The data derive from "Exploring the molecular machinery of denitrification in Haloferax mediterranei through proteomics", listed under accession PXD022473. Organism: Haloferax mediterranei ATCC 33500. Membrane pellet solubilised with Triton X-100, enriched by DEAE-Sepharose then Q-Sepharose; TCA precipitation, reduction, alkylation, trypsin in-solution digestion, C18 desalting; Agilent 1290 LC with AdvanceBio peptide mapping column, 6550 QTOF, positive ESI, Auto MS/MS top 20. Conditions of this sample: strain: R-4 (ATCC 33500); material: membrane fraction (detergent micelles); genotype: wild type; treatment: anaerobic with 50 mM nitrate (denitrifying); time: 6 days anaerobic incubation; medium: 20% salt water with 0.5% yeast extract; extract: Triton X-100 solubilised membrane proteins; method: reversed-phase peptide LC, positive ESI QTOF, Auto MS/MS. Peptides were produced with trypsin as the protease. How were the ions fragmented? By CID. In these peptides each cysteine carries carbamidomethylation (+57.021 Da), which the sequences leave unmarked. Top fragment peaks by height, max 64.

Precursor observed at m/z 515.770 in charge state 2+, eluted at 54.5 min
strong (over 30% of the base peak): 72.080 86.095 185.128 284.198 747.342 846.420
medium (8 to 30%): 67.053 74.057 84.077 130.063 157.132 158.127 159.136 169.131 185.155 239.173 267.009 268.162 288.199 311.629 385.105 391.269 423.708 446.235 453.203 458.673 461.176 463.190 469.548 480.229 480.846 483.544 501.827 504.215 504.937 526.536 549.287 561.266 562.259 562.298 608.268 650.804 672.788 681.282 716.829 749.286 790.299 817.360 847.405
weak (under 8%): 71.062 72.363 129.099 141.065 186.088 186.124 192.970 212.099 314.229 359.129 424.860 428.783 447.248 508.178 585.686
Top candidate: ALVWDGVDR (95%)
PTMs: none
Elemental formula: C46H71N13O14
Intensity explained: 40%
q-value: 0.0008
Taxon: Haloferax mediterranei
Order taken from the database: A1-L2, G6-R9
Peak annotations:
Imm-V: 72.080
Imm-L/I: 86.095
a2: 157.132
b2: 185.128
b3: 284.198
y7²⁺: 423.708
y4: 446.235
y5: 561.266
y6: 747.342
y7: 846.420